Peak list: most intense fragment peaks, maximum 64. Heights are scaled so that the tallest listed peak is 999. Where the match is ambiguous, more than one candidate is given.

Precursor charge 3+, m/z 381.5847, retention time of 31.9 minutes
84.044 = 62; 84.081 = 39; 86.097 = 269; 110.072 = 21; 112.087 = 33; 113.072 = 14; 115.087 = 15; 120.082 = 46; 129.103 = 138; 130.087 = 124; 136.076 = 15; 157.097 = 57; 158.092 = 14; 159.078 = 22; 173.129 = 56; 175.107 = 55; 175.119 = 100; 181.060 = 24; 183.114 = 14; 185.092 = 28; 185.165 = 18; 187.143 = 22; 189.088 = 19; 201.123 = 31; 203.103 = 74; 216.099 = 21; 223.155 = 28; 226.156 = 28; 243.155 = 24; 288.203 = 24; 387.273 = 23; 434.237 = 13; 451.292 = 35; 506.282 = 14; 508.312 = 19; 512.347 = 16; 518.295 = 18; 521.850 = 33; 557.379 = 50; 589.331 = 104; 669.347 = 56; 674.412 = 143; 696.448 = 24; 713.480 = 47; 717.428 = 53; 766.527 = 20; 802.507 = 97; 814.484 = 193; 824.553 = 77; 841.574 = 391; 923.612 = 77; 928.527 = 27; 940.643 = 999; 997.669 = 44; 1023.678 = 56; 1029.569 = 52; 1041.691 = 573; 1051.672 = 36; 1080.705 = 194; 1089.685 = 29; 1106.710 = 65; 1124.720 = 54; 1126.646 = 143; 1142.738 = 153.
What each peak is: 84.081: imm. K-NH3; 86.097: imm. L/I; 112.087: imm. R-NH3; 158.092: y1-NH3; 173.129: int. TV-CO; 175.107: a2; 175.119: y1; 183.114: int. TV-H2O; 185.092: b2-H2O; 201.123: int. TV; 203.103: b2; 288.203: y2; 387.273: y3; 512.347: y9-H2O++; 557.379: y5; 696.448: y6-NH3; 713.480: y6; 824.553: y7-NH3; 841.574: y7; 923.612: y8-NH3; 940.643: y8; 1023.678: y9-H2O; 1041.691: y9; 1142.738: precursor
Putative peptide: TTVKRGLVLR [99%]
Chemical formula: C50H95N17O13
Monoisotopic mass: 1141.7295 Da
Error: +2.4 ppm
Backbone bonds with an ion: 8 of 9
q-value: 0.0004
Protein match: ATP-dependent 6-phosphofructokinase, muscle type (PFKM, P08237)
Position in protein: 618-627
Organism: Homo sapiens
Neutral mass: 1141.732 Da
Further peaks fit a co-eluting peptide: ITNPKAEITR, 3+, precursor 381.56. Ions: 518.295: y4; 589.331: y5; 717.428: y6; 814.484: y7; 928.527: y8; 1029.569: y9

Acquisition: Organism(s): Homo sapiens. There was no protease digestion in this experiment. The peptides were measured on orbitrap.